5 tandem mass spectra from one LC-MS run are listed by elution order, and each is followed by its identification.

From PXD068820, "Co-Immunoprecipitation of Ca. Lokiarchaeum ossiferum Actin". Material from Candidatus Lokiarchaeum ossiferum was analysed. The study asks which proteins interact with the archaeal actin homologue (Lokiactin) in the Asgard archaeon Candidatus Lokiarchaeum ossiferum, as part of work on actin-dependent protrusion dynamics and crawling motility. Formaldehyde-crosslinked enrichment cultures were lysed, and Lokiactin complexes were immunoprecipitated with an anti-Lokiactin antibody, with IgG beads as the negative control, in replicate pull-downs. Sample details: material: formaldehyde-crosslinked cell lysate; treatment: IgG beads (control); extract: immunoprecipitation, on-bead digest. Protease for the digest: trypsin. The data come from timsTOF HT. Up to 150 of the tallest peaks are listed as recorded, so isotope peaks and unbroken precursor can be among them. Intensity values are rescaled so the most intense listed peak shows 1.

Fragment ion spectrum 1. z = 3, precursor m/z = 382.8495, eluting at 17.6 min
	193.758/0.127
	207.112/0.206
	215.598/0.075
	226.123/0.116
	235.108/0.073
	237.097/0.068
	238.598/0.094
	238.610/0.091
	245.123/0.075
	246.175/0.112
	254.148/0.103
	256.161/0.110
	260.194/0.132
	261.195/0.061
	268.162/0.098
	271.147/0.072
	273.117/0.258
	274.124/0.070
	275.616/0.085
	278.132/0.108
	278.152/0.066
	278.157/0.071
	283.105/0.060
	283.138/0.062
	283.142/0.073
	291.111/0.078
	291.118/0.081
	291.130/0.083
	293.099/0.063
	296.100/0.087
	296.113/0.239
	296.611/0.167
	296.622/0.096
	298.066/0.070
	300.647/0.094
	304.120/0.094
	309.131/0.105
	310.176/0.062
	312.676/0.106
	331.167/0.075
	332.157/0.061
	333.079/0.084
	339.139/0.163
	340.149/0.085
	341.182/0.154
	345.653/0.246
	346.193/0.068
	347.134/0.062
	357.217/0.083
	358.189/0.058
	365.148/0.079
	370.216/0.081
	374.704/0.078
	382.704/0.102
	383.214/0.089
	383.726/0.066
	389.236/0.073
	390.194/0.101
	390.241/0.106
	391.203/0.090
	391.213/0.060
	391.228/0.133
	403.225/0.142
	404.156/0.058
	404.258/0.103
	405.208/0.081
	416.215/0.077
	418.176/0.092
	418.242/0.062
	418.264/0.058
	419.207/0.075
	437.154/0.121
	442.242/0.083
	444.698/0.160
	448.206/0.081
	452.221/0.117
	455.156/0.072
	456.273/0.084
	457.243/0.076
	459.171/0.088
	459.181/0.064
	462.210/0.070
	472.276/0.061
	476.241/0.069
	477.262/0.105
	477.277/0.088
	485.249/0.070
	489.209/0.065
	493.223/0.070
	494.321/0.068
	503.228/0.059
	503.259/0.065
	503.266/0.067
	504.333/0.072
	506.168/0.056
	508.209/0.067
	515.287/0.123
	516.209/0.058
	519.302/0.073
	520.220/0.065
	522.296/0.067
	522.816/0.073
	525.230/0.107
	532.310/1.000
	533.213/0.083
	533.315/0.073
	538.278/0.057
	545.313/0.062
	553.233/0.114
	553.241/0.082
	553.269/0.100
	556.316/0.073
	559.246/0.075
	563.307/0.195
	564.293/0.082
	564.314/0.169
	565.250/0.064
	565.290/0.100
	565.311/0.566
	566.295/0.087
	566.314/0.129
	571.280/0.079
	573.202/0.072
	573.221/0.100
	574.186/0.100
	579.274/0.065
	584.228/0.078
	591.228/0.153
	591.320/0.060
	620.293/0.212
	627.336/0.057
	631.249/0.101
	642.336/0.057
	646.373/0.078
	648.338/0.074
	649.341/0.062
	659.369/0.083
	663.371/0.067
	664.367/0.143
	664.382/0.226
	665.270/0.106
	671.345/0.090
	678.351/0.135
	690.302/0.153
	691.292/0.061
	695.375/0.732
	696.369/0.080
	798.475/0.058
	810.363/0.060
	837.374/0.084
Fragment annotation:
b6^2: 345.653
b5^2: 296.113
b3: 339.139
b5: 591.228
b6: 690.302
b5-18: 573.221
y5: 671.345
b4-17: 459.171
b7: 837.374
y3: 457.243
y4: 556.316
y2: 310.176
Assignment: HSNHDVFYK
Match confidence: 90%
Other contenders: none found
PTMs: none

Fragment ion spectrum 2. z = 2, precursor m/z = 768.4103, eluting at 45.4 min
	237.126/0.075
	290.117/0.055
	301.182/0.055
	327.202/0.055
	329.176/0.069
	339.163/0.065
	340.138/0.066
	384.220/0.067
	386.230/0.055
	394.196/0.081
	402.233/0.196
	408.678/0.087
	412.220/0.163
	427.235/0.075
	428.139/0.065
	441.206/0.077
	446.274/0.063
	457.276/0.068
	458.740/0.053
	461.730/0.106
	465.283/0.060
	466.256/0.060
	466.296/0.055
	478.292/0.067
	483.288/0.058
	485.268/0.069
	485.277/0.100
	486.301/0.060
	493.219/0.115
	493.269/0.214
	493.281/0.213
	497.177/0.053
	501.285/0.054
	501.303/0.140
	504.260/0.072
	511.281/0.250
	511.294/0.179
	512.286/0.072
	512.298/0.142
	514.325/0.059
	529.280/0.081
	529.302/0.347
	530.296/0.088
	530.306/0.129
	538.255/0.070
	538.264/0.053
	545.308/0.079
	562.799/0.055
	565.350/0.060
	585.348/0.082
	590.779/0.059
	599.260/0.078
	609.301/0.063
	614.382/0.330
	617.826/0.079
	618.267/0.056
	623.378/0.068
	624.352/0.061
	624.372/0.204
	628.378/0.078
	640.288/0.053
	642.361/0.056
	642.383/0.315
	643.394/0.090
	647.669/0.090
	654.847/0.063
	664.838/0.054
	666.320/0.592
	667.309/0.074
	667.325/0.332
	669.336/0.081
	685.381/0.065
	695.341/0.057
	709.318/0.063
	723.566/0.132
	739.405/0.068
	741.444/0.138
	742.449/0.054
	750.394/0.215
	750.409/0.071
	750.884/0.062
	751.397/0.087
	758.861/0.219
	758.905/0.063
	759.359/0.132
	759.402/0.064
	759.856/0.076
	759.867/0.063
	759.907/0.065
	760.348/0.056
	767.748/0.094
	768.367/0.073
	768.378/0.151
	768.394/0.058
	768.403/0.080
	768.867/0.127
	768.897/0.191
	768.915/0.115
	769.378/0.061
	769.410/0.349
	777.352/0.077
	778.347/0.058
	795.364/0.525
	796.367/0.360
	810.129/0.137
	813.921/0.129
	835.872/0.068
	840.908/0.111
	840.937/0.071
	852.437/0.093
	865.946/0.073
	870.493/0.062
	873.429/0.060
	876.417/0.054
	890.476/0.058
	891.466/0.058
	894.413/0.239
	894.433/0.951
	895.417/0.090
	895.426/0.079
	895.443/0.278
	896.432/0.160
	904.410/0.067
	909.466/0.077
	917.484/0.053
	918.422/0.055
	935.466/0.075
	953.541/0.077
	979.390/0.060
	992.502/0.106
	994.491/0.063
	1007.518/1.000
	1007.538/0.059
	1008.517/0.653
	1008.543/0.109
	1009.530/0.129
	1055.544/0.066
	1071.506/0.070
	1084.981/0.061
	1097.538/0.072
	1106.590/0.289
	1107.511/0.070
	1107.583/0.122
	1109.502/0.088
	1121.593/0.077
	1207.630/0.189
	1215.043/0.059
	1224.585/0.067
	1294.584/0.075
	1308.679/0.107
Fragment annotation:
y9: 1007.518
y8: 894.433
y9 iso1: 1008.517
y6: 666.320
y7: 795.364
y7 iso1: 796.367
b6: 529.302
y6 iso1: 667.325
b7: 642.383
y10: 1106.590
y8 iso1: 895.443
b6-18: 511.281
b7-18: 624.372
y11: 1207.630
b5-18: 412.220
a6: 501.303
b8: 741.444
b6 iso1: 530.306
y12: 1308.679
precursor^2: 768.403
y7-18: 777.352
y9^2: 504.260
b6-18 iso1: 512.286
y4: 538.255
b4: 329.176
precursor-18^2 iso1: 759.907
precursor-18^2: 759.402
y12^2: 654.847
y5: 609.301
b9: 870.493
b8 iso1: 742.449
y8-18: 876.417
Assignment: AGVTTVIVEGAEAYR
Match confidence: 99%
Other contenders: none found
PTMs: none

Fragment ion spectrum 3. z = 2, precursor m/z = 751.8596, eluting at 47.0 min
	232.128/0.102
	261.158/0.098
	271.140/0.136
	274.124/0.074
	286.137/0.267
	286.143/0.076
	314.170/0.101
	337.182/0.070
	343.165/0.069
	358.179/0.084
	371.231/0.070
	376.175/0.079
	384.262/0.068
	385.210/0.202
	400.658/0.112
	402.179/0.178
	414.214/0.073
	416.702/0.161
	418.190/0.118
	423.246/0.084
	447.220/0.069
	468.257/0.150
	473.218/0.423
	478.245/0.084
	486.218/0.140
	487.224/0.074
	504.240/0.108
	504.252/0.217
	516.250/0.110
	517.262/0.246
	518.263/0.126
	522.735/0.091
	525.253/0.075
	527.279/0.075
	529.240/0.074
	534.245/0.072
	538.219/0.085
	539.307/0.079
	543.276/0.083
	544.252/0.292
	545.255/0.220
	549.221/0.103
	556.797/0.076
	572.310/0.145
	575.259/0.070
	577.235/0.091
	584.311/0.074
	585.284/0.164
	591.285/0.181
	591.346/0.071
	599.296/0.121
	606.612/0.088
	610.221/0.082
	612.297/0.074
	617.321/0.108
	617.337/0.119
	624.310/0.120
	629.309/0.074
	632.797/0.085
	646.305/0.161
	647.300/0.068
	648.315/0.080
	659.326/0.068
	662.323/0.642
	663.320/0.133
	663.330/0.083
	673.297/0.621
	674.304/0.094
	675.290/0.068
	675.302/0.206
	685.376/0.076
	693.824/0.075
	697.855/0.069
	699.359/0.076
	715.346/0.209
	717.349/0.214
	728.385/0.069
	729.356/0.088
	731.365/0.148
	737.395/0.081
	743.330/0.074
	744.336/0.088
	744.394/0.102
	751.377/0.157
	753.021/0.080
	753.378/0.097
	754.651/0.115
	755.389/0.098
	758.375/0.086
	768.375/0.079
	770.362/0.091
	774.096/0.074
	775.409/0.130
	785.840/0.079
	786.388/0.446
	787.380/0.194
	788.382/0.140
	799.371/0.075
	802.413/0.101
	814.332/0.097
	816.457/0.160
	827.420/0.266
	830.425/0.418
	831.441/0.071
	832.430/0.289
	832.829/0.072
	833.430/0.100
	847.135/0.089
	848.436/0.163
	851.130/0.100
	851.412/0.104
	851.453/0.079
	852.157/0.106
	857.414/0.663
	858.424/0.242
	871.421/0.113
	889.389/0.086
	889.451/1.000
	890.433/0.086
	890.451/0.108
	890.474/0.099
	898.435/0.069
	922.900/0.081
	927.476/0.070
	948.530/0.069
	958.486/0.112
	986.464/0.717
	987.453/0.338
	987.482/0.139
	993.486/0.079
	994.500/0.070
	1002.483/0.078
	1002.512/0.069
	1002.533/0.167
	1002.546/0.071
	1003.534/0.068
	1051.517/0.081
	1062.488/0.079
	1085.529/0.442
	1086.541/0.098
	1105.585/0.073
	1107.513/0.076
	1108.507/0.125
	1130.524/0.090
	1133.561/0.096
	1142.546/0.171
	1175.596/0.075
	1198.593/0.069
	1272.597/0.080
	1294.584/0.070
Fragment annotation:
b10: 986.464
b9: 857.414
b7: 673.297
b8: 786.388
b11: 1085.529
b5: 473.218
y8: 830.425
b6: 544.252
internal EVG: 286.137
y5: 517.262
b9 iso1: 858.424
y7: 717.349
internal AAEL: 385.210
b4: 402.179
b12: 1142.546
y6: 646.305
b3: 271.140
y5 iso1: 518.263
y4: 418.190
y2: 232.128
internal AEL: 314.170
b11 iso1: 1086.541
b7 iso1: 674.304
b8-18: 768.375
internal MAA: 274.124
y3-18: 343.165
Assignment: AAQMAAELAEVGEVN
Match confidence: 99%
Other contenders: none found
PTMs: none

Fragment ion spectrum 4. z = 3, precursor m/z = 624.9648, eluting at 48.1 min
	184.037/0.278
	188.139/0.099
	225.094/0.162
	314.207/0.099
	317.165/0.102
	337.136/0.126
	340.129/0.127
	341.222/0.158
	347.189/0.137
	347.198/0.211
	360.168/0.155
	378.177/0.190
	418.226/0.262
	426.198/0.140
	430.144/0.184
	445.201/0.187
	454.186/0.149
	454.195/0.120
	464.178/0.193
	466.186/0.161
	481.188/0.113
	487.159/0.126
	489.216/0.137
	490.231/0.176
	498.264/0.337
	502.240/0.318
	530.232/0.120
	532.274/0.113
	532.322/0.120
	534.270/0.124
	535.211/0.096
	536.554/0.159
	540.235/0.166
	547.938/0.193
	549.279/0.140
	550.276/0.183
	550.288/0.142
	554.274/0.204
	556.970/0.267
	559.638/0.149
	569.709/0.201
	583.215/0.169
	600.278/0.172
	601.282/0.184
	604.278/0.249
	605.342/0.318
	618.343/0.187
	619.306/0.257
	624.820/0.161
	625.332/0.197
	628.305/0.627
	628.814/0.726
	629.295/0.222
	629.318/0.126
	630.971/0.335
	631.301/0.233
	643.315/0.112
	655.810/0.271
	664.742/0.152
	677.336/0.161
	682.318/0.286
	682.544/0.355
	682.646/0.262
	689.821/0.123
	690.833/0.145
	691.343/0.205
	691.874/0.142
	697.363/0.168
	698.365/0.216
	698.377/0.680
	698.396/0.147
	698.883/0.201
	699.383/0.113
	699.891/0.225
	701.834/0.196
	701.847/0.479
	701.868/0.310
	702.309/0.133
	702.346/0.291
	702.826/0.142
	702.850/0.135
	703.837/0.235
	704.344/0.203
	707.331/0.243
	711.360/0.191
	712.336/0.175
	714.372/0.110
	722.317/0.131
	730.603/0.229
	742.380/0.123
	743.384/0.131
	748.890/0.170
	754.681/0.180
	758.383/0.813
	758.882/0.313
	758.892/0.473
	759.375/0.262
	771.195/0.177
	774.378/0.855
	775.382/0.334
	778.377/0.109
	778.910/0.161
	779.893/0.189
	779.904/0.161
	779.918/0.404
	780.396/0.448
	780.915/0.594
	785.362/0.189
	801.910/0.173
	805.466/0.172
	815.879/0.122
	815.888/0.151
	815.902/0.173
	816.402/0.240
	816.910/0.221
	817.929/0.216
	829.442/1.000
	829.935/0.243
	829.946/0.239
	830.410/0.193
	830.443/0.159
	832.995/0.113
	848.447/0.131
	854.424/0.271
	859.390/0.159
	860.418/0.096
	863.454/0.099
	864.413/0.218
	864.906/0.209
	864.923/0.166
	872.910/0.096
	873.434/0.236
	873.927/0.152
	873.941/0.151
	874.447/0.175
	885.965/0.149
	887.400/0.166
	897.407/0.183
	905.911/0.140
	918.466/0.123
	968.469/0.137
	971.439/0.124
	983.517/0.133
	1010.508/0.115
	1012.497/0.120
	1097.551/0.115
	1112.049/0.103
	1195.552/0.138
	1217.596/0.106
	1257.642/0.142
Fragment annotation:
y6: 774.378
y13^2: 758.383
y11^2: 628.305
y12^2: 701.847
y6 iso1: 775.382
y13^2 iso1: 758.882
y12^2 iso1: 702.346
y11-18^2: 619.306
y14^2 iso1: 816.402
y7: 873.434
y14^2 iso2: 816.910
y15-17^2: 864.413
y14^2: 815.902
b6-18: 600.278
b3-18: 225.094
y5: 677.336
b5-17: 454.186
y9^2: 549.279
y12^2 iso2: 702.850
b4-18: 340.129
y8: 1010.508
y9: 1097.551
y15^2: 872.910
Assignment: GANDLFSASHVPEEMLR
Match confidence: 99%
Other contenders: none found
PTMs: none

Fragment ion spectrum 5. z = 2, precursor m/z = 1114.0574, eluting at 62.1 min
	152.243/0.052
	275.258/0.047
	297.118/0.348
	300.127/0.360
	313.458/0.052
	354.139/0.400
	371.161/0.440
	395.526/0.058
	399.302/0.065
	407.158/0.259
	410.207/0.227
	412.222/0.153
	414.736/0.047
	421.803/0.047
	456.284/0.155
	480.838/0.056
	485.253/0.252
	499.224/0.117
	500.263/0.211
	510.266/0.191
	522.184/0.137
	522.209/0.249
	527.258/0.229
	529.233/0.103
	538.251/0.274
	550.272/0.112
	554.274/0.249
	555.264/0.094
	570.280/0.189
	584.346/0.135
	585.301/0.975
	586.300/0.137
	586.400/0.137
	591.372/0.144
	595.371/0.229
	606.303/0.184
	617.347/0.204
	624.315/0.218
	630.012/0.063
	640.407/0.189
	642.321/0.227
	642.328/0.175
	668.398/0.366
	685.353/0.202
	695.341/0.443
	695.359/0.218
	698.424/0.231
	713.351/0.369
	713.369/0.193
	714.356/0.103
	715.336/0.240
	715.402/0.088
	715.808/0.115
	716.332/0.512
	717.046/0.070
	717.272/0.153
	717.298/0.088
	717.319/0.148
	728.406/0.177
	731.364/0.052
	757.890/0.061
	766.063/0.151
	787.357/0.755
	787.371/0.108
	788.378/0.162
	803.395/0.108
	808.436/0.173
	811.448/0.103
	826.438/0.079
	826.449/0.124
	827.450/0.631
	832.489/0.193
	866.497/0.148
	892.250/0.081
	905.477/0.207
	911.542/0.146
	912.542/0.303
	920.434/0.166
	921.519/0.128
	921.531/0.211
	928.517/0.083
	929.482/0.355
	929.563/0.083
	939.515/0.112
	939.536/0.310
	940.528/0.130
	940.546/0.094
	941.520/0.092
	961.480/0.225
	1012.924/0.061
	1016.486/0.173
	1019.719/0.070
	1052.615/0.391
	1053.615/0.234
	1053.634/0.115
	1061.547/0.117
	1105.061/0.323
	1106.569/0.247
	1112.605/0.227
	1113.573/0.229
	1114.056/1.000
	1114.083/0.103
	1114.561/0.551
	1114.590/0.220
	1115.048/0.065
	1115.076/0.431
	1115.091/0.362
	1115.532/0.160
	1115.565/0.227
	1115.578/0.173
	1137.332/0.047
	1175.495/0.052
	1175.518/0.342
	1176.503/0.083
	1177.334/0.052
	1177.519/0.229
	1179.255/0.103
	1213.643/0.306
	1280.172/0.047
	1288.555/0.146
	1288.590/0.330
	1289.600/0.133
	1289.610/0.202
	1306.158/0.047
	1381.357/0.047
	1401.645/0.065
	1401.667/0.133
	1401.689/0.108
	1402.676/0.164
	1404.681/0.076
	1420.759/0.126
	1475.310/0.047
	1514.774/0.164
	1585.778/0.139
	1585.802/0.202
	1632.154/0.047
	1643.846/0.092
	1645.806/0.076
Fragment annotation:
precursor^2: 1114.056
b7: 585.301
y7: 787.357
precursor^2 iso1: 1114.561
y6: 716.332
b9-18: 695.341
b5: 371.161
b5-17: 354.139
b12: 1052.615
b9: 713.351
b4: 300.127
y10: 1175.518
y11: 1288.590
precursor-18^2: 1105.061
b11: 939.536
internal YADG: 407.158
b12 iso1: 1053.615
b8: 642.321
b8-18: 624.315
y14: 1585.802
b10-18: 808.436
y12 iso1: 1402.676
y13: 1514.774
b7 iso1: 586.300
y11 iso1: 1289.600
y12: 1401.667
b11-18: 921.519
b9 iso1: 714.356
b11 iso1: 940.546
b10: 826.438
y13^2: 757.890
Assignment: GGQGAITGALLLC[Carbamidomethyl]EVAYADGYK
Match confidence: 90%
Other contenders: none found
PTMs: carbamidomethylation on C13